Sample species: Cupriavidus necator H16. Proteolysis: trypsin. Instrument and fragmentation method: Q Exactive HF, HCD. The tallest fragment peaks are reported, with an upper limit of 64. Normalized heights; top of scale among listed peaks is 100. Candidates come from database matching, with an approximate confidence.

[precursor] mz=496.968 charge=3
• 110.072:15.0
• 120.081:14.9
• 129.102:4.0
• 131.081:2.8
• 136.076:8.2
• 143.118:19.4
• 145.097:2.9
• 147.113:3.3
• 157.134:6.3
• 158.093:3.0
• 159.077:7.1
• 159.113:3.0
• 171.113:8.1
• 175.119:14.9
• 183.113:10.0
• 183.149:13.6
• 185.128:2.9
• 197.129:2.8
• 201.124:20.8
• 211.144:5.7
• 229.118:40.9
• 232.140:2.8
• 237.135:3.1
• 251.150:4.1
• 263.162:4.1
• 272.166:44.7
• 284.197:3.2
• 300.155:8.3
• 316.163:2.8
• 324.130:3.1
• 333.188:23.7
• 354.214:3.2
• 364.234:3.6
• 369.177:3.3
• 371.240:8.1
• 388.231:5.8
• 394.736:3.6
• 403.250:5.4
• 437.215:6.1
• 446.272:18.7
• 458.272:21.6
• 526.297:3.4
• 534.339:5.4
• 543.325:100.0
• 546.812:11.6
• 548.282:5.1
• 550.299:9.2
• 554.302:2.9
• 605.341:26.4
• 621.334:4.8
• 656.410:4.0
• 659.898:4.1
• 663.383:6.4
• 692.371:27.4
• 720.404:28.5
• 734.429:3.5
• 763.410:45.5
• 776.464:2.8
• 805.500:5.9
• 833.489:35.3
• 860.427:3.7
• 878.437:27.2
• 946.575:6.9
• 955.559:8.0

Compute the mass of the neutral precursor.
By the relation M = (m/z − 1.00728) × 3, M is 1487.882 Da.

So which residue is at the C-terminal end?
Arginine, written R.

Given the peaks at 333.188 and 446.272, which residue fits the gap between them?
The gap equals 113.084 and corresponds to leucine or isoleucine (L/I), which has a residue mass of 113.084.

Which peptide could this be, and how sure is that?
{"AVLLHGELLPLTGR": "99%"}

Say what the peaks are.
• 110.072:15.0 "imm. H"
• 120.081:14.9 "?"
• 129.102:4.0 "?"
• 131.081:2.8 "int TG-28"
• 136.076:8.2 "?"
• 143.118:19.4 "a2"
• 145.097:2.9 "?"
• 147.113:3.3 "?"
• 157.134:6.3 "?"
• 158.093:3.0 "y1-17"
• 159.077:7.1 "int TG"
• 159.113:3.0 "?"
• 171.113:8.1 "b2"
• 175.119:14.9 "y1"
• 183.113:10.0 "?"
• 183.149:13.6 "int LP-28"
• 185.128:2.9 "?"
• 197.129:2.8 "?"
• 201.124:20.8 "?"
• 211.144:5.7 "int LP"
• 229.118:40.9 "?"
• 232.140:2.8 "y2"
• 237.135:3.1 "?"
• 251.150:4.1 "int LH"
• 263.162:4.1 "y5-18^2+"
• 272.166:44.7 "y5^2+"
• 284.197:3.2 "b3"
• 300.155:8.3 "int GEL"
• 316.163:2.8 "y3-17"
• 324.130:3.1 "int HGE"
• 333.188:23.7 "y3"
• 354.214:3.2 "?"
• 364.234:3.6 "int LLH"
• 369.177:3.3 "?"
• 371.240:8.1 "?"
• 388.231:5.8 "?"
• 394.736:3.6 "?"
• 403.250:5.4 "?"
• 437.215:6.1 "int LHGE"
• 446.272:18.7 "y4"
• 458.272:21.6 "?"
• 526.297:3.4 "y5-17"
• 534.339:5.4 "b5"
• 543.325:100.0 "y5"
• 546.812:11.6 "y10^2+"
• 548.282:5.1 "?"
• 550.299:9.2 "?"
• 554.302:2.9 "?"
• 605.341:26.4 "?"
• 621.334:4.8 "?"
• 656.410:4.0 "y6"
• 659.898:4.1 "y12^2+"
• 663.383:6.4 "?"
• 692.371:27.4 "?"
• 720.404:28.5 "b7"
• 734.429:3.5 "?"
• 763.410:45.5 "?"
• 776.464:2.8 "?"
• 805.500:5.9 "?"
• 833.489:35.3 "b8"
• 860.427:3.7 "?"
• 878.437:27.2 "?"
• 946.575:6.9 "b9"
• 955.559:8.0 "y9"